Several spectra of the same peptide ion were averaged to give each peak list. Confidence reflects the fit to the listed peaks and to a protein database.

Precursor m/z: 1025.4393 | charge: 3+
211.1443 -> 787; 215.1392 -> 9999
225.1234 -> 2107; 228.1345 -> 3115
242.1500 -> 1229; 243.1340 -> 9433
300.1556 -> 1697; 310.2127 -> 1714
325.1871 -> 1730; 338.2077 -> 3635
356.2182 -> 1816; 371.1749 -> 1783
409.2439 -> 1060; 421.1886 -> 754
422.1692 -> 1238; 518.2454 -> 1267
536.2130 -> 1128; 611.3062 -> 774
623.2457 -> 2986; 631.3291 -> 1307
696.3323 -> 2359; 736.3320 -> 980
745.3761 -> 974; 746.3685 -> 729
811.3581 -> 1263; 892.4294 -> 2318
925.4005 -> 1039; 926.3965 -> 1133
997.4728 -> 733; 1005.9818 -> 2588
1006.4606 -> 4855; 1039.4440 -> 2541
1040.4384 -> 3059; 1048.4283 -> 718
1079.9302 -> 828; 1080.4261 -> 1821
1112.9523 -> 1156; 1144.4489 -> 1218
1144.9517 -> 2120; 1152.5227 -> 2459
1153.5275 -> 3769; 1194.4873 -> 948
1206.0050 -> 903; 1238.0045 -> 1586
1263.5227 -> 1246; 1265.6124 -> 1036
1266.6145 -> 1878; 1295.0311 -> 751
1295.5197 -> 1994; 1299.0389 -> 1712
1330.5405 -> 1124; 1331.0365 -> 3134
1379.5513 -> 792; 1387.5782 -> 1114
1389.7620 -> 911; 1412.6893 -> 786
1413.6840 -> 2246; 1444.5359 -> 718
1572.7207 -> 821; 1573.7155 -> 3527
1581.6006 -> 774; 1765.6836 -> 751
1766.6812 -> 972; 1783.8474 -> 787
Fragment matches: 422.17 y3 | 536.21 y4 | 623.25 y5 | 736.33 y6 | 243.13 b2 | 356.22 b3 | 1572.72 b14 | 1040.44 b19^2 | 225.12 b2-18 | 338.21 b3-18 | 409.24 b4-18 | 611.31 b6-18 | 215.14 a2 | 300.16 IAD internal
Sequence: ELIADSVEYMVNAHCADAM(ox)VC(cam)ISNC(cam)DK
Match probability: 70%
Other candidates: ELIADSVEYM(ox)VNAHCADAMVC(cam)ISNC(cam)DK (confidence 20%)
Source protein: Dihydroxy-acid dehydratase (ilvD, P05791); Residues: 98-124

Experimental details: The material is from Escherichia coli. Fragment ions were generated by HCD.